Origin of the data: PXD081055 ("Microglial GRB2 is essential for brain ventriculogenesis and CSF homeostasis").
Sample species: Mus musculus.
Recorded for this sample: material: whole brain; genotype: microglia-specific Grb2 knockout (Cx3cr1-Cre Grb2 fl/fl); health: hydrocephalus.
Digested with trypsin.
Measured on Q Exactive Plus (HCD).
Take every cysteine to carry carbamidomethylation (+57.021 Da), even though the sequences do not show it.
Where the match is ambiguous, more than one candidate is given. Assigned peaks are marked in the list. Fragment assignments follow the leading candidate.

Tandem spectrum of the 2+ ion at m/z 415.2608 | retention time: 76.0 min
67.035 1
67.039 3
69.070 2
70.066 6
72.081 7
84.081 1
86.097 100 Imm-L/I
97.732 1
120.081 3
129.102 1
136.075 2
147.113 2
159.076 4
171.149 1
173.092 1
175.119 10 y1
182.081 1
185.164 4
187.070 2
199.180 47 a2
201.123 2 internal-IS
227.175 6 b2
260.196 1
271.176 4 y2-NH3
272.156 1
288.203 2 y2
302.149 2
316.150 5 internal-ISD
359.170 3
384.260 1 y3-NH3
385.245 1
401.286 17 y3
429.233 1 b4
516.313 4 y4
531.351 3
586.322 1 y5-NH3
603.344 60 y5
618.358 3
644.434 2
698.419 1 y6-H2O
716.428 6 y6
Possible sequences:
1. LISDIIR - 0.60
2. IISDLIR - 0.35
Leucine and isoleucine cannot be told apart here.
Measured neutral mass: 828.507 Da